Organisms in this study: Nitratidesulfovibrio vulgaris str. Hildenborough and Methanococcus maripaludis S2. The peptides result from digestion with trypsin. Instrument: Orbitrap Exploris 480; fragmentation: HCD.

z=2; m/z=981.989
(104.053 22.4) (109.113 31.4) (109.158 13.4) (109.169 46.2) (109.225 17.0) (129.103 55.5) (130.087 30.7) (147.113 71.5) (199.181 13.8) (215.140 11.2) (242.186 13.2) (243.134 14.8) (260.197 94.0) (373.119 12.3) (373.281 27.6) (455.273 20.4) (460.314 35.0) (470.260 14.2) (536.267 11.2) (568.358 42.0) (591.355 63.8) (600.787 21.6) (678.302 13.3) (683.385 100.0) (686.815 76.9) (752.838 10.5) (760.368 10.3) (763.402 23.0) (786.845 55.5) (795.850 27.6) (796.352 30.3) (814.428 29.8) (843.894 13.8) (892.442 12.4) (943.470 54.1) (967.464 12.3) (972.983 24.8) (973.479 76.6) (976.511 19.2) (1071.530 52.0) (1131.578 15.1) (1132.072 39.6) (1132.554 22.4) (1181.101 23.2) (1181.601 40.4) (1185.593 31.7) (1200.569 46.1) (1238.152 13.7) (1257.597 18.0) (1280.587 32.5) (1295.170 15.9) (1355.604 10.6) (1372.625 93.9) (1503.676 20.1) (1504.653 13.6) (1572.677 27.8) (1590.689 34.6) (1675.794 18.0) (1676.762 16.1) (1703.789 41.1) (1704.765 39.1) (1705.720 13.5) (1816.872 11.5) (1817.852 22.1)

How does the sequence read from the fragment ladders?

With m/z 981.989 and charge 2+, the precursor has a neutral mass of 1961.963 Da.

The y-ion series, read from the C-terminus, with a start of 19.018 (water plus a proton):
y1 147.113: +128.095 = K
y2 260.197: +113.084 = L/I
y3 373.281: +113.084 = L/I
y4 460.314: +87.033 = S
y5 591.355: +131.041 = M
y7 763.402: +172.047 = possibly D + G (order not shown)
y8 892.442: +129.040 = E
y 1280.587: +388.145 = a gap (residues unknown)
From the final y ion to the full peptide (MH+): 682.38 = a gap (residues unknown)

With a proton (1.007) as the starting point, the b ladder from the N-terminus reads:
b 455.273: +454.266 = a gap (residues unknown)
b 568.358: +113.085 = L/I
b 683.385: +115.027 = D
b 814.428: +131.043 = M
b 943.470: +129.042 = E
b 1071.530: +128.060 = Q
b 1200.569: +129.039 = E
b 1257.597: +57.028 = G
b 1372.625: +115.028 = D
b 1503.676: +131.051 = M
b 1590.689: +87.013 = S
b 1703.789: +113.100 = L/I
b 1816.872: +113.083 = L/I
Taking water and the last b ion from MH+ leaves 128.09 = K

That gives {454.266}LDMEQEGDMSLLK; these steps do not settle the rest. L stands for leucine or isoleucine, which have the same mass.

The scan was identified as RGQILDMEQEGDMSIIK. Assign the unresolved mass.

Gap 454.266 -> RGQI (454.265)
Calculated mass 1961.955 Da; observed 1961.963 Da.

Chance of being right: 0.99
Peak labels:
m/z 147.113: y1 +K
m/z 260.197: y2 +I
m/z 373.281: y3 +I
m/z 460.314: y4 +S
m/z 591.355: y5 +M
m/z 763.402: y7 +GD
m/z 892.442: y8 +E
m/z 1280.587: y11 +MEQ
m/z 455.273: b4
m/z 568.358: b5 +L
m/z 683.385: b6 +D
m/z 814.428: b7 +M
m/z 943.470: b8 +E
m/z 1071.530: b9 +Q
m/z 536.267: b9++
m/z 1200.569: b10 +E
m/z 600.787: b10++
m/z 1257.597: b11 +G
m/z 1372.625: b12 +D
m/z 686.815: b12++
m/z 1503.676: b13 +M
m/z 1590.689: b14 +S
m/z 795.850: b14++
m/z 1703.789: b15 +I
m/z 1816.872: b16 +I
m/z 129.103: y1-H2O
m/z 130.087: y1-NH3
m/z 242.186: y2-H2O
m/z 1355.604: b12-NH3
m/z 678.302: b12-NH3++
m/z 1572.677: b14-H2O
m/z 786.845: b14-H2O++
m/z 972.983: parent-H2O++
m/z 973.479: parent-NH3++
m/z 470.260: int QILD
m/z 104.053: Imm-M
m/z 796.352: b14++ M+1